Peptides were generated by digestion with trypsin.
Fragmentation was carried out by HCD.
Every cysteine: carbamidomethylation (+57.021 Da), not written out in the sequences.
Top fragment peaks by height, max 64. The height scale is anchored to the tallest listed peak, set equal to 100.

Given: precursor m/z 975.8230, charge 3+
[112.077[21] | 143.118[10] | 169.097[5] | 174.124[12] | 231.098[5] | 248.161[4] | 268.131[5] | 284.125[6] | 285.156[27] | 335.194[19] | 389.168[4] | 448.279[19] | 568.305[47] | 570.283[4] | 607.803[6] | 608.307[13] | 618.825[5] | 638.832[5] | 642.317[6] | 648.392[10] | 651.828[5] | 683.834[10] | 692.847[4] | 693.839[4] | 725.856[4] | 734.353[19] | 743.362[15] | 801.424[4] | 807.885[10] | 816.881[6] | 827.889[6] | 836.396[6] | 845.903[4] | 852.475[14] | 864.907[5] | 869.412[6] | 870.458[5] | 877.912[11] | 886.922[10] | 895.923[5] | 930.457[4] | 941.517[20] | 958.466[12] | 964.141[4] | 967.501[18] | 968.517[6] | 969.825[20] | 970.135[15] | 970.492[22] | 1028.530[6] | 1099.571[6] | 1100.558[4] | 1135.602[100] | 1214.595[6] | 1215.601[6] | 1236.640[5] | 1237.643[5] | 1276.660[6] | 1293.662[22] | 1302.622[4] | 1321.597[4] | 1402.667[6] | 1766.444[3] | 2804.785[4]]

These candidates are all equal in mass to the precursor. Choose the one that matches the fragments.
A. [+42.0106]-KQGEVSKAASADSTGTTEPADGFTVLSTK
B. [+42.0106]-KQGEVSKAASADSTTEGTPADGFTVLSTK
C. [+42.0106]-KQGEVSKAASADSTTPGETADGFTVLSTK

B fits best. Ion types: b and y; matched: 16 for A, 20 for B and 13 for C.

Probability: 95%
Peaks accounted for: 143.118 [a1]; 169.097 [internal PA]; 231.098 [internal TE]; 248.161 [y2]; 284.125 [internal PAD]; 335.194 [y3]; 389.168 [internal TTEG]; 448.279 [y4]; 568.305 [y11^2]; 607.803 [b12^2]; 618.825 [y12^2]; 638.832 [y13-NH3^2]; 642.317 [b13-H2O^2]; 648.392 [y6]; 692.847 [b14-H2O^2]; 743.362 [b15-H2O^2]; 807.885 [b16-H2O^2]; 816.881 [b16^2]; 836.396 [b17-H2O^2]; 852.475 [y8]; 870.458 [b8]; 886.922 [b18-H2O^2]; 895.923 [b18^2]; 941.517 [b9]; 967.501 [y9]; 969.825 [p-H2O^3]; 970.135 [p-NH3^3]; 1028.530 [b10]; 1099.571 [b11]; 1135.602 [y11]; 1214.595 [b12]; 1215.601 [b12 13C]; 1236.640 [y12]; 1237.643 [y12 13C]; 1276.660 [y13-NH3]; 1293.662 [y13]; 1402.667 [b14]